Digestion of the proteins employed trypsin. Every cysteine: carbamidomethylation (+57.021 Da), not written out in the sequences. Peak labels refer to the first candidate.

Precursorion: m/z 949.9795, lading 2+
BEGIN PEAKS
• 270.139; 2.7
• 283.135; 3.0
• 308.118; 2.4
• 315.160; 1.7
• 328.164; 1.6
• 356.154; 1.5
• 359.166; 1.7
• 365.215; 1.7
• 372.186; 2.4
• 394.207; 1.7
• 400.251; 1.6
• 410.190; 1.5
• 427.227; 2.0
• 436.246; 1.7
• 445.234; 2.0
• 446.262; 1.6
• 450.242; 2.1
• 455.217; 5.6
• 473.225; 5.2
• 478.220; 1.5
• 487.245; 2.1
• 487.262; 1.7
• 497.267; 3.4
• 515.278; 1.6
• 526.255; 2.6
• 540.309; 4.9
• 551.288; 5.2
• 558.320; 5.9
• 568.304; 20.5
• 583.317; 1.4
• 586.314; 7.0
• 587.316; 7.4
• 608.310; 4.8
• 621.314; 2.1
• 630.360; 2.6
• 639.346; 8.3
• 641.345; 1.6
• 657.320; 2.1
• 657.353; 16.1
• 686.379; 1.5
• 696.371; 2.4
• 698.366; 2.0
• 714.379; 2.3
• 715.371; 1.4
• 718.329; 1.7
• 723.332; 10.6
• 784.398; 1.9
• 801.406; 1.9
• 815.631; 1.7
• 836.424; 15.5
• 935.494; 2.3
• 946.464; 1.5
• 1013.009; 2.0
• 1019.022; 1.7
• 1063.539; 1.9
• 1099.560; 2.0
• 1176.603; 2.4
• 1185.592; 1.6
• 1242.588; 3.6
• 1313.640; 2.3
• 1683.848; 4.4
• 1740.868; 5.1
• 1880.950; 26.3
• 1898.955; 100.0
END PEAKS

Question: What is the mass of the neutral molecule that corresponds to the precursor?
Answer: That works out to 1897.944 Da: (m/z − 1.00728) × 2.

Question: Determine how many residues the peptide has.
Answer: Number of residues: 19.

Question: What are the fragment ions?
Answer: y3 450.24 | y4 551.29 | y5 608.31 | y6 723.33 | y7 836.42 | y8 935.49 | y10 1185.59 | y11 1242.59 | y12 1313.64 | y12^2 657.32 | y16 1683.85 | y17 1740.87 | b4 315.16 | b5 372.19 | b6 473.23 | b7 586.31 | b8 657.35 | b9 714.38 | b10 801.41 | b12 1063.54 | b13 1176.60 | y15-17^2 784.40 | b6-18 455.22 | b7-18 568.30 | b8-18 639.35 | b9-18 696.37 | b11-18 946.46 | a6 445.23 | a7 558.32 | a9 686.38 | parent 1898.96

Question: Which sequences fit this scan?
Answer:
* ASGVGTIAGSYVLDGTFQR	99%

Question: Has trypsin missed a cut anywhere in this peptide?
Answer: Missed sites: 0.

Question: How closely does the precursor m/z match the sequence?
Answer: A theoretical m/z of 949.9840 puts the error at -4.7 ppm.

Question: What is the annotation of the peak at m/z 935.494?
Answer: The ion observed at m/z 935.494 is y8. It represents the last 8 residues (VLDGTFQR), charge 1+.

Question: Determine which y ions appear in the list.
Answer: y3, y4, y5, y6, y7, y8, y10, y11, y12, y16 and y17.